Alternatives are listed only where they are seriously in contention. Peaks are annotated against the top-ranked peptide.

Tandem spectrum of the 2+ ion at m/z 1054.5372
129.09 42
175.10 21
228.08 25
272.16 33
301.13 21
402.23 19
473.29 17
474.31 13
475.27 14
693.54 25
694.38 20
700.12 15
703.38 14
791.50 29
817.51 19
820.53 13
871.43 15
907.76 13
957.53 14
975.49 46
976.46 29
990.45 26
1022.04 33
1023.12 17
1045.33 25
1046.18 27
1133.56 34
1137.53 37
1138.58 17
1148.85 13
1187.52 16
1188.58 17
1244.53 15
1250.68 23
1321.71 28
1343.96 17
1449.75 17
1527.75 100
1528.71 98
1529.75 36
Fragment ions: 175.10 [y1] | 402.23 [y3] | 820.53 [y7] | 1137.53 [y10] | 1250.68 [y11] | 1321.71 [y12] | 1449.75 [y13] | 975.49 [y18^2] | 272.16 [y2-17] | 473.29 [y4 or b5] | 1045.33 [p-18^2] | 1138.58 [y10 M+1]
Candidate: SAKEGGEQAISTEAYIALNR (fairly confident)
PTMs: none
Formula: C89H146N26O33
Mass error: +2.5 ppm
Matched intensity: 28%
Cleavages seen: 8 of 19
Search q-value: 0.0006
Residues the ladder does not order: S1-A2, K3-E7, S11-E13, A14-A17, L18-N19

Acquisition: The proteins were cleaved with trypsin. MS instrument: Orbitrap Fusion | fragmentation: HCD. Expect fragment mass errors of up to 0.5 m/z.